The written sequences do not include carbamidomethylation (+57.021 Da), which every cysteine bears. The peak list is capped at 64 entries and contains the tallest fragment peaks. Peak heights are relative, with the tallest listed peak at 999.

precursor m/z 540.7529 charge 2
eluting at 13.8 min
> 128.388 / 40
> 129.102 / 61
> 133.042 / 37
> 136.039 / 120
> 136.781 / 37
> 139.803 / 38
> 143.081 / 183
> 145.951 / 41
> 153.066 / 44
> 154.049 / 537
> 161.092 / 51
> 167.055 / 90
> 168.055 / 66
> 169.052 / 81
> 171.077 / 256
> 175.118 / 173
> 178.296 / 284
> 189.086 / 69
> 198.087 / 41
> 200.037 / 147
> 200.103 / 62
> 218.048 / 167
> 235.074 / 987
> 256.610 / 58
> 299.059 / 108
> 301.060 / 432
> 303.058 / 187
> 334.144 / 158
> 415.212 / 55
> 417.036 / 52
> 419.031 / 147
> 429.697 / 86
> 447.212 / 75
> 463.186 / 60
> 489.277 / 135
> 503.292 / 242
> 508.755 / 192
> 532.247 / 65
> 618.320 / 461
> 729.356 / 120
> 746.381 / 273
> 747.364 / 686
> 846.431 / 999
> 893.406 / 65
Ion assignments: 175.118 y1 +R, 503.292 y5, 618.320 y6 +D, 747.364 y7 +E, 846.431 y8 +V, 235.074 b2 +SM(+15.99), 334.144 b3 +V, 463.186 b4 +E, 729.356 y7-H2O, 171.077 b2-CH4SO, 508.755 precursor-CH4SO++
ID: SM(+15.99)VEDGTGLR
Probability correct: 99%
Lower-ranked matches: none in contention
PTMs: oxidation on M2
Formula: C42H73N13O18S
Monoisotopic mass: 1079.4917 Da
Share of listed intensity explained: 52%
Backbone bonds with an ion: 5 of 9
Measured neutral mass: 1079.491 Da
Residues whose order the peaks leave open: S1-M2, G6-L9

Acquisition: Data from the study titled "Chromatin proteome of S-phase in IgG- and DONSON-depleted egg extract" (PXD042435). Taxonomy: Xenopus laevis. Protease for the digest: trypsin. Instrument = Orbitrap Fusion Lumos.